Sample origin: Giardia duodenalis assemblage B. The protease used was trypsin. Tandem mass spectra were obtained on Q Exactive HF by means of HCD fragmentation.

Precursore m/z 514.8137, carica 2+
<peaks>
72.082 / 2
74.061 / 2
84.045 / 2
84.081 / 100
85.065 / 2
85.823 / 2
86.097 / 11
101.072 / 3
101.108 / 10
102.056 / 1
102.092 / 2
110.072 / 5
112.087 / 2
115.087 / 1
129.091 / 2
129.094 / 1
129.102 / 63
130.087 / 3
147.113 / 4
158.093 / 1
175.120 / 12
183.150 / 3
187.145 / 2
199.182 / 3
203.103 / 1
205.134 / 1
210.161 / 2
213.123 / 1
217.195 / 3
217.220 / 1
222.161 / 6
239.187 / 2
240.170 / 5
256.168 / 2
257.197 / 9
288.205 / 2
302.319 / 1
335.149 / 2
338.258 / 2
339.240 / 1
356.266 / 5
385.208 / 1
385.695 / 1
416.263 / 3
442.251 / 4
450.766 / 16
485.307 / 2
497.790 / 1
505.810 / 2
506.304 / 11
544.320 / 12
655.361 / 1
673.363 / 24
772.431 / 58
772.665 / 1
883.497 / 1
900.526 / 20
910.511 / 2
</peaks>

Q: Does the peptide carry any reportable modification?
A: The answer is no.

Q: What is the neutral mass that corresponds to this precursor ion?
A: The m/z less the proton mass (1.00728), all multiplied by 2, is 1027.613 Da.

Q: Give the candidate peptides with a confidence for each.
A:
* KKVEQQIR - secure, 99%

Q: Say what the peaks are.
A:
m/z 84.08: imm K-NH3
m/z 772.43: y6
m/z 673.36: y5
m/z 900.53: y7
m/z 450.77: y7^2
m/z 544.32: y4
m/z 175.12: y1
m/z 506.30: prec-NH3^2
m/z 86.10: imm L/I
m/z 101.11: a1
m/z 257.20: b2
m/z 240.17: b2-NH3
m/z 356.27: b3
m/z 442.25: y7-NH3^2
m/z 416.26: y3
m/z 101.07: imm Q
m/z 239.19: b2-H2O
m/z 505.81: prec-H2O^2
m/z 338.26: b3-H2O
m/z 72.08: imm V
m/z 288.21: y2
m/z 84.05: imm E-H2O
m/z 112.09: imm R-NH3
m/z 485.31: b4
m/z 339.24: b3-NH3
m/z 158.09: y1-NH3
m/z 883.50: y7-NH3
m/z 102.06: imm E

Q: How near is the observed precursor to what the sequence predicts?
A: The mass error is -1.0 ppm, as the calculated m/z is 514.8142.

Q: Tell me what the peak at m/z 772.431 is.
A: The annotation at m/z 772.431 is y6, which stands for the last 6 residues (VEQQIR), charge 1+.